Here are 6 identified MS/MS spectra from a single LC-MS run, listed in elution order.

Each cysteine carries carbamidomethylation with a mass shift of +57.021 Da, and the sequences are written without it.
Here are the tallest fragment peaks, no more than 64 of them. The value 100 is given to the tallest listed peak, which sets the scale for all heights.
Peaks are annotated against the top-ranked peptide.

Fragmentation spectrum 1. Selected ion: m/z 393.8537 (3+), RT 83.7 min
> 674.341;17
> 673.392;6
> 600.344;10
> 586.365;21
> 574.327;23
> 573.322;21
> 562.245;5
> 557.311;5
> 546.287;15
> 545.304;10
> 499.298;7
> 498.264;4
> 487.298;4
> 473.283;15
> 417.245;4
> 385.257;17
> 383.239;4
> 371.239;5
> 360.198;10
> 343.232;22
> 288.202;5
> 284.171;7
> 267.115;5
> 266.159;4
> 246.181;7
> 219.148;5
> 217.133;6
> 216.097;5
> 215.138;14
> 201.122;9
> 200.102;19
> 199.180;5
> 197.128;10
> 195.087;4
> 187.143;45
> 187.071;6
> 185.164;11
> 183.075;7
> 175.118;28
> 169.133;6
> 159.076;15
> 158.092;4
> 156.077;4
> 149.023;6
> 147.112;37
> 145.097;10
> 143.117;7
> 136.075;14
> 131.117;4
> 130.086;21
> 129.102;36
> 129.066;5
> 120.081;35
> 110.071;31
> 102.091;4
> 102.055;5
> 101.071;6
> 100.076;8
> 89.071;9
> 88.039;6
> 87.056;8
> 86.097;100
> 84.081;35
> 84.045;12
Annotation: 147.112 [y1] | 284.171 [y2] | 383.239 [y3] | 498.264 [y4] | 129.102 [y1-H2O] | 130.086 [y1-NH3] | 266.159 [y2-H2O] | 145.097 [a2] | 84.081 [imm. K-NH3] | 87.056 [imm. N] | 88.039 [imm. D] | 110.071 [imm. H] | 120.081 [imm. F]
Suggested sequence: ATM(ox)FNTDVHK
Probability: 90%
Modifications: oxidation on M3 | Calculated monoisotopic mass: 1178.5390 Da | Organism: Danio rerio

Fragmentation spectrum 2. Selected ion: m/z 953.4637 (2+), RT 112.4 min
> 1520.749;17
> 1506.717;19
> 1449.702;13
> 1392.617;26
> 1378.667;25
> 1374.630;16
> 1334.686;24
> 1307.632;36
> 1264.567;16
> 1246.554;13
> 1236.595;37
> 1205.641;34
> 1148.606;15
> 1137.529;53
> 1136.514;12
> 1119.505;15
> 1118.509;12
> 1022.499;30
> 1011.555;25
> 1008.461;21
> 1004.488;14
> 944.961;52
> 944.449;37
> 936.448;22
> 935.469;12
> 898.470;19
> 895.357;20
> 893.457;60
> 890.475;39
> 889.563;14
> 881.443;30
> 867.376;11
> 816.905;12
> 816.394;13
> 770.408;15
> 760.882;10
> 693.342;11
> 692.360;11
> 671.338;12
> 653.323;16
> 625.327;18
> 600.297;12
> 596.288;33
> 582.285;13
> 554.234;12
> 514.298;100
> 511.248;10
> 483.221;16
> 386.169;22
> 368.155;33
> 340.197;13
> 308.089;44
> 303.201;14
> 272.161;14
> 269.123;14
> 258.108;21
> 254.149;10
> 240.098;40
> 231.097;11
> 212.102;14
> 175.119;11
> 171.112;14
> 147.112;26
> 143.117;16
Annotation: 147.112 [y1] | 303.201 [y3] | 514.298 [y5] | 770.408 [y7] | 898.470 [y8] | 1011.555 [y9] | 1148.606 [y10] | 1205.641 [y11] | 1334.686 [y12] | 1520.749 [y13] | 760.882 [y13²⁺] | 258.108 [b2] | 386.169 [b3] | 895.357 [b7] | 1008.461 [b8] | 1136.514 [b9] | 1264.567 [b10] | 1392.617 [b11] | 625.327 [y6-NH3] | 881.443 [y8-NH3] | 816.394 [y14-NH3²⁺] | 240.098 [b2-H2O] | 368.155 [b3-H2O] | 554.234 [b4-H2O] | 1118.509 [b9-H2O] | 1119.505 [b9-NH3] | 1246.554 [b10-H2O] | 1374.630 [b11-H2O] | 867.376 [a7] | 944.449 [parent-H2O²⁺] | 944.961 [parent-NH3²⁺] | 212.102 [internal PN] | 269.123 [internal PNG]
Suggested sequence: EQQWEGHLQQQPNGVK
Probability: 99%
Modifications: none | Calculated monoisotopic mass: 1904.9129 Da | Organism: Danio rerio

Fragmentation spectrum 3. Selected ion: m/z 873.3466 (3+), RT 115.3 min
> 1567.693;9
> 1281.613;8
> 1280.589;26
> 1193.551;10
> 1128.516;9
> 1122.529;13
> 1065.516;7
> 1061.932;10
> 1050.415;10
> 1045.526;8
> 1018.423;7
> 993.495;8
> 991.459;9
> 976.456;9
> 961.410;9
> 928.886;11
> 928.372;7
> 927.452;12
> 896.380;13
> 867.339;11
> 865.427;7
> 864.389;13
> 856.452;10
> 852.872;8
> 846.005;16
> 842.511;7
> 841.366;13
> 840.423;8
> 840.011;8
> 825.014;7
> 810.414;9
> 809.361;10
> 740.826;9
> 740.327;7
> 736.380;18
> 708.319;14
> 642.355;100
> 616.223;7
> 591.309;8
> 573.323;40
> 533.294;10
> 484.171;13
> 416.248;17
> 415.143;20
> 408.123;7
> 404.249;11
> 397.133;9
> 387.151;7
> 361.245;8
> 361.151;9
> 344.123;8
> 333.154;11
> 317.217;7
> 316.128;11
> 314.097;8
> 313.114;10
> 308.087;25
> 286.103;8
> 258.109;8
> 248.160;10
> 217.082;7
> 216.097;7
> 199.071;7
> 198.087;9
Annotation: 642.355 [y5] | 991.459 [y8] | 1128.516 [y9] | 740.327 [y12²⁺] | 841.366 [y14²⁺] | 928.372 [y16²⁺] | 1050.415 [y18²⁺] | 216.097 [b2] | 840.423 [y7-CH4SO] | 927.452 [y8-CH4SO] | 708.319 [y12-CH4SO²⁺] | 896.380 [y16-CH4SO²⁺] | 1018.423 [y18-CH4SO²⁺] | 198.087 [b2-H2O] | 199.071 [b2-NH3] | 313.114 [b3-H2O] | 314.097 [b3-NH3] | 415.143 [b4-NH3] | 616.223 [b6-H2O] | 867.339 [parent-H2O³⁺] | 740.826 [y12²⁺ iso1]
Suggested sequence: QSDTSDESSSDGFM(ox)HSM(ox)DPQLER
Probability: 90%
Modifications: oxidation on M14 and oxidation on M17 | Calculated monoisotopic mass: 2617.0181 Da | Organism: Danio rerio

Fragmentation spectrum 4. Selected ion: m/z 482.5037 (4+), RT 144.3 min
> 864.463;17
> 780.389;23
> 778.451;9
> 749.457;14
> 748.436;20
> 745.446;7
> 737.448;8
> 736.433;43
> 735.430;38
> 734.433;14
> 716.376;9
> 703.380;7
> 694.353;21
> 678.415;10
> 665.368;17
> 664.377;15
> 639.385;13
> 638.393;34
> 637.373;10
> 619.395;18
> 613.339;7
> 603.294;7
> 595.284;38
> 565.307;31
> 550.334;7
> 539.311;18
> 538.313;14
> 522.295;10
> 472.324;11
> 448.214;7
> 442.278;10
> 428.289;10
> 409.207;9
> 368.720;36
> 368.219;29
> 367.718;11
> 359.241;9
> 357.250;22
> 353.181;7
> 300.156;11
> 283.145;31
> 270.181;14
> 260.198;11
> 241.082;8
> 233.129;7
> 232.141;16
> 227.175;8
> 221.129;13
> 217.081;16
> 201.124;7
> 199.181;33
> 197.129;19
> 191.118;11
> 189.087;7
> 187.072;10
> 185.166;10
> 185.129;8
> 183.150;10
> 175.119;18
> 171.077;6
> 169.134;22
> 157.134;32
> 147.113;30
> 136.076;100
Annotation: 147.113 [y1] | 260.198 [y2] | 357.250 [y3] | 428.289 [y4] | 749.457 [y7] | 703.380 [y12²⁺] | 613.339 [y11-NH3²⁺] | 283.145 [a2] | 136.076 [imm. Y]
Suggested sequence: YFNPYQEHVALHAPLK
Probability: 90%
Modifications: none | Calculated monoisotopic mass: 1925.9788 Da | Organism: Danio rerio

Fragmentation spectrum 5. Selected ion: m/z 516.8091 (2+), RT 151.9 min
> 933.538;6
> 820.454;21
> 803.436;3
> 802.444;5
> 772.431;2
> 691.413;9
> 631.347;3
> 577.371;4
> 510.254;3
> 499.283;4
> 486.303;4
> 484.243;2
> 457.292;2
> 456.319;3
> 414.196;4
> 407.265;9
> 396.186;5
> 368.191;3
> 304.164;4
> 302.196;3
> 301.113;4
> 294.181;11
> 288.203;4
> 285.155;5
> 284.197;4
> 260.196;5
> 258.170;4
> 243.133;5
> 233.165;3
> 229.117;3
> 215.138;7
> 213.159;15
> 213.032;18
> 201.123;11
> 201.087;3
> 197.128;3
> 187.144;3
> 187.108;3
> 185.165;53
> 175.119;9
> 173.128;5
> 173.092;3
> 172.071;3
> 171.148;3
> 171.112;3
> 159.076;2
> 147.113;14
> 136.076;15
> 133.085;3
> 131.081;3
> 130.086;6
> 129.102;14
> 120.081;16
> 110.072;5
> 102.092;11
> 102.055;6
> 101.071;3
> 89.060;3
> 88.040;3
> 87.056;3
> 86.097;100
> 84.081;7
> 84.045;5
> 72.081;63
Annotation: 147.113 [y1] | 294.181 [y2] | 407.265 [y3] | 577.371 [y5] | 691.413 [y6] | 820.454 [y7] | 933.538 [y8] | 213.159 [b2] | 129.102 [y1-H2O] | 130.086 [y1-NH3] | 802.444 [y7-H2O] | 803.436 [y7-NH3] | 185.165 [a2] | 171.112 [internal GL] | 172.071 [internal NG] | 215.138 [internal LE-CO] | 243.133 [internal LE] | 284.197 [internal GLL] | 285.155 [internal NGL] | 301.113 [internal ENG] | 414.196 [internal LENG] | 72.081 [imm. V] | 84.045 [imm. E-H2O] | 84.081 [imm. K-NH3] | 86.097 [imm. L/I] | 87.056 [imm. N] | 102.055 [imm. E] | 120.081 [imm. F]
Suggested sequence: VLENGLLFK
Probability: 99%
Modifications: none | Calculated monoisotopic mass: 1031.6015 Da | Organism: Danio rerio

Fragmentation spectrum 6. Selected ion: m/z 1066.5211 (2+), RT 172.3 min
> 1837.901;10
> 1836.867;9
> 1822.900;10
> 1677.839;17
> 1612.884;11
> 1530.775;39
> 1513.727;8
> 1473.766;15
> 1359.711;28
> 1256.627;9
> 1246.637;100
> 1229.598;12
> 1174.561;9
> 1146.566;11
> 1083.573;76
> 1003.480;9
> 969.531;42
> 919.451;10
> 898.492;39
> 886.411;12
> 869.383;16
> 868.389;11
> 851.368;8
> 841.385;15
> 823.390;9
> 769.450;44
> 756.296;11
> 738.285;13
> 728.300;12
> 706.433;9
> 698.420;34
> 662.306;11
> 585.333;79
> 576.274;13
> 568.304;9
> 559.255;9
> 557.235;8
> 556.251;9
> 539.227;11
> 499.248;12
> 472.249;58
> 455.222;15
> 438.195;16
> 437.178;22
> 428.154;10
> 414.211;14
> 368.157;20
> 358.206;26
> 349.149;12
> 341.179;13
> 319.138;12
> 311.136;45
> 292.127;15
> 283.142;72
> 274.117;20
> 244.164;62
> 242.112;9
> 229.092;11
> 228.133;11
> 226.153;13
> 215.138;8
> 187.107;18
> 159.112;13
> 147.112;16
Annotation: 147.112 [y1] | 244.164 [y2] | 358.206 [y3] | 472.249 [y4] | 585.333 [y5] | 698.420 [y6] | 769.450 [y7] | 898.492 [y8] | 969.531 [y9] | 1083.573 [y10] | 1246.637 [y11] | 1359.711 [y12] | 1473.766 [y13] | 1530.775 [y14] | 1677.839 [y15] | 311.136 [b2] | 368.157 [b3] | 886.411 [b8] | 226.153 [y2-H2O] | 341.179 [y3-NH3] | 455.222 [y4-NH3] | 568.304 [y5-NH3] | 1229.598 [y11-NH3] | 437.178 [b4-H2O] | 756.296 [b7-NH3] | 868.389 [b8-H2O] | 869.383 [b8-NH3] | 283.142 [a2] | 228.133 [internal NL] | 229.092 [internal NN] | 274.117 [internal FGS-H2O] | 292.127 [internal FGS] | 319.138 [internal FGN] | 349.149 [internal YNA]
Suggested sequence: YFGSFGNLYNAEAIINNPK
Probability: 90%
Modifications: none | Calculated monoisotopic mass: 2131.0375 Da | Organism: Danio rerio

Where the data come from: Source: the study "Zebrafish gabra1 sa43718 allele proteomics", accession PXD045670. Source species: Danio rerio. Proteomics of whole brain homogenates from zebrafish larvae carrying the gabra1 sa43718 nonsense allele compared with wildtype siblings. Pools of nine brains per genotype with two biological replicates were analysed to find proteins with abnormal expression after loss of gabra1 function. Recorded for this sample: material: whole brain homogenate. Proteins were proteolysed with trypsin. The instrument used was Q Exactive.